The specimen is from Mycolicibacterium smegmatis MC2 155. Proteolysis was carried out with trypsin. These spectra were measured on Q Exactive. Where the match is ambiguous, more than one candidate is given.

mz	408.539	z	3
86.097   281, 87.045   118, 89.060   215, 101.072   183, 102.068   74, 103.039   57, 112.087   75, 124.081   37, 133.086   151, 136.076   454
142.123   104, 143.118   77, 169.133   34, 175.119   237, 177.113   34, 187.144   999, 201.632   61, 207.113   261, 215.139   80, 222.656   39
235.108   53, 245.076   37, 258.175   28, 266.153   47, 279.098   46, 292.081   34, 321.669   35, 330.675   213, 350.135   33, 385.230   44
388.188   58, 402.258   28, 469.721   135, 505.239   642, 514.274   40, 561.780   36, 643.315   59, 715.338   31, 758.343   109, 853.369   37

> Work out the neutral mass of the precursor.
1222.595 Da, from (m/z − 1.00728) × 3.

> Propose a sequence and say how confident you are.
TIAYDEEARR
Match confidence: near certain, 99%

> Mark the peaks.
y1+: 175.119
y3+: 402.258
y3++: 201.632
y4++: 266.153
y5++: 330.675
y6++: 388.188
y7++: 469.721
y8++: 505.239
y9++: 561.780
b2+: 215.139
y3-NH3+: 385.230
y4-NH3+: 514.274
y5-NH3+: 643.315
y5-H2O++: 321.669
y6-NH3+: 758.343
a2+: 187.144
AY-CO internal: 207.113
AY internal: 235.108
DE internal: 245.076
YD internal: 279.098
AYD internal: 350.135
immonium L/I: 86.097
immonium R-NH3: 112.087
immonium Y: 136.076